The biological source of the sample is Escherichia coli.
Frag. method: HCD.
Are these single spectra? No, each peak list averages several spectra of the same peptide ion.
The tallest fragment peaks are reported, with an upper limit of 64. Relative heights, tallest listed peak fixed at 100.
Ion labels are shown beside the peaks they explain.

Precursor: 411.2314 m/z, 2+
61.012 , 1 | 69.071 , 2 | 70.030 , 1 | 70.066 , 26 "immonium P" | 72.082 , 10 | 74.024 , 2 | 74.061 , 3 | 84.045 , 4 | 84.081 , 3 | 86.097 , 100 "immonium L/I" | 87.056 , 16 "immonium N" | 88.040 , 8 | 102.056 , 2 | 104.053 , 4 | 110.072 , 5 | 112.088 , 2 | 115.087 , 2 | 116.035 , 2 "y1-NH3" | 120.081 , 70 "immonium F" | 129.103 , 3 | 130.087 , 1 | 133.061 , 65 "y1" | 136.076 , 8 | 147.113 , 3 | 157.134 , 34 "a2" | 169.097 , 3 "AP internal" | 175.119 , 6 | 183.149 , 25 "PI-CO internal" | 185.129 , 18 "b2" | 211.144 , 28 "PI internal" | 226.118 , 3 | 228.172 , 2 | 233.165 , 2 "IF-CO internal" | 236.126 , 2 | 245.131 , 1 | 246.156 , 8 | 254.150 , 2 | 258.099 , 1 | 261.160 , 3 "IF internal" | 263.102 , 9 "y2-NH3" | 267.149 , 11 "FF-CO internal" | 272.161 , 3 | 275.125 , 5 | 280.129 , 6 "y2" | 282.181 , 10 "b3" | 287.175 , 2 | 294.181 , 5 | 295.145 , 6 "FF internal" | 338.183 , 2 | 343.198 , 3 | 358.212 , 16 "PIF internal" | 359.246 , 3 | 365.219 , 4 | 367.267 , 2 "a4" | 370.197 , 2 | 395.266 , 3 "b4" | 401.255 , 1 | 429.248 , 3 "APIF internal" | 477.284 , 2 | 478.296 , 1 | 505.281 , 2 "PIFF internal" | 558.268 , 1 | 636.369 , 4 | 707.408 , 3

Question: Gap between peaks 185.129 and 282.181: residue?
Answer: With a residue mass of 97.053, proline (P) matches the gap of 97.052.

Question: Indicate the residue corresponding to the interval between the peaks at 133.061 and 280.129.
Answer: That is a gap of 147.068, so it matches phenylalanine (F) (residue mass 147.068).

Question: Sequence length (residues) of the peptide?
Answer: The peptide has 7 residues.

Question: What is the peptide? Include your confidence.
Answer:
1) IAPIFFN | high